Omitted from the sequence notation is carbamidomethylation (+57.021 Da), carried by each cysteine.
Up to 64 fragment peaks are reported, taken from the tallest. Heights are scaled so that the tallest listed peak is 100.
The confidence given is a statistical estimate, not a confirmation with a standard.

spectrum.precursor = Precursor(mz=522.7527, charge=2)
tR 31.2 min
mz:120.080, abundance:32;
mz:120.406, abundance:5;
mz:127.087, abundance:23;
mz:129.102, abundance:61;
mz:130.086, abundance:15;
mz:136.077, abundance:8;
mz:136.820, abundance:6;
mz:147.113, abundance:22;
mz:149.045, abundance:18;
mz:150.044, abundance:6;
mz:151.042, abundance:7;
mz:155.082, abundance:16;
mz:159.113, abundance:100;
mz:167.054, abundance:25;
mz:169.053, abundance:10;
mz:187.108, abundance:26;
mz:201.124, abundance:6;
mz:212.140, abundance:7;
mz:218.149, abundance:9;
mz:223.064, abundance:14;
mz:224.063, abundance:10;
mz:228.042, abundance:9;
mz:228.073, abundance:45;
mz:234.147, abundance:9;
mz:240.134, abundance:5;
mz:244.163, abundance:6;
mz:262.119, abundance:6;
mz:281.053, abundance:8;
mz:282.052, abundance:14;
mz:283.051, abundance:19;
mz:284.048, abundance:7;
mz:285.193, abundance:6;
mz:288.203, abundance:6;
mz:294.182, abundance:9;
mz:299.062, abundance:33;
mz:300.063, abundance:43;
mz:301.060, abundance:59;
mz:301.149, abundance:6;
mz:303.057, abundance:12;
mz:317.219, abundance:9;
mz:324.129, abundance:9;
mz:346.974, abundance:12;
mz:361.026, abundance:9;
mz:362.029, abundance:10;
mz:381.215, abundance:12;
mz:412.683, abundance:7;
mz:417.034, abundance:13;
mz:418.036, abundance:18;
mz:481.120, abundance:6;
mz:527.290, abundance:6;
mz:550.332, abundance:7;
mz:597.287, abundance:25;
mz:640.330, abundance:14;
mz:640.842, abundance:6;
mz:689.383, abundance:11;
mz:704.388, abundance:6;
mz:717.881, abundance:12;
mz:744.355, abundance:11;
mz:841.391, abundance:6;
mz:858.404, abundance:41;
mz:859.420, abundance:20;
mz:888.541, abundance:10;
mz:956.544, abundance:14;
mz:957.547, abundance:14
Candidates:
  SVNFSEFSK [high, 99%]
Modifications: none
Formula: C47H69N11O16
Precursor error: -1.5 ppm
Cleavages seen: 6 of 8
Peptide ends: one end was not made by the enzyme
Identified fragments:
120.080 → Imm-F
129.102 → y1-H2O
130.086 → y1-NH3
147.113 → y1
159.113 → a2
187.108 → b2
234.147 → y2
301.149 → b3
381.215 → y3
597.287 → y5
744.355 → y6
858.404 → y7

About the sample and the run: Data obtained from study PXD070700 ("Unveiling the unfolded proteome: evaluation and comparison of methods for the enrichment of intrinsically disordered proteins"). Source organism: Homo sapiens. The sample: strain: MDA-MB-231; material: cells; health: breast adenocarcinoma; medium: DMEM with 10% fetal bovine serum; extract: perchloric acid extraction (5%). The sample was digested using trypsin. The measurements used Orbitrap Exploris 240 as the mass spectrometer and HCD for fragmentation.